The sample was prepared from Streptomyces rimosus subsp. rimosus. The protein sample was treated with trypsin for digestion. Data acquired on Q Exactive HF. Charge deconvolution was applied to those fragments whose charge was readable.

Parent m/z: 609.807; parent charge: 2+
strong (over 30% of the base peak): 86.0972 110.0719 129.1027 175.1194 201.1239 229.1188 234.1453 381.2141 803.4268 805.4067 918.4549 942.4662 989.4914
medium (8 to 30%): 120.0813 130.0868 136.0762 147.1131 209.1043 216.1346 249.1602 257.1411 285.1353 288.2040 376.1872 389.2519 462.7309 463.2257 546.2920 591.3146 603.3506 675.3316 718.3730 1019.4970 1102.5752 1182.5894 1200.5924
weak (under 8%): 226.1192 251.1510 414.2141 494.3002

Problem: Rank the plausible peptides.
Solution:
* YLHSDVDTLR, fairly high

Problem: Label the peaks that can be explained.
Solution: 86.0972 (L/I immonium); 110.0719 (H immonium); 136.0762 (Y immonium); 175.1194 (y1); 249.1602 (a2); 288.2040 (y2); 389.2519 (y3); 414.2141 (b3); 462.7309 (y8-H2O^2); 463.2257 (y8-NH3^2); 603.3506 (y5); 718.3730 (y6); 805.4067 (y7); 942.4662 (y8)
Further peaks fit a co-eluting peptide: DLADKEEELR, 2+, precursor 609.30. Ions: 229.1188 (b2); 546.2920 (y4); 675.3316 (y5); 803.4268 (y6); 918.4549 (y7); 989.4914 (y8); 1102.5752 (y9)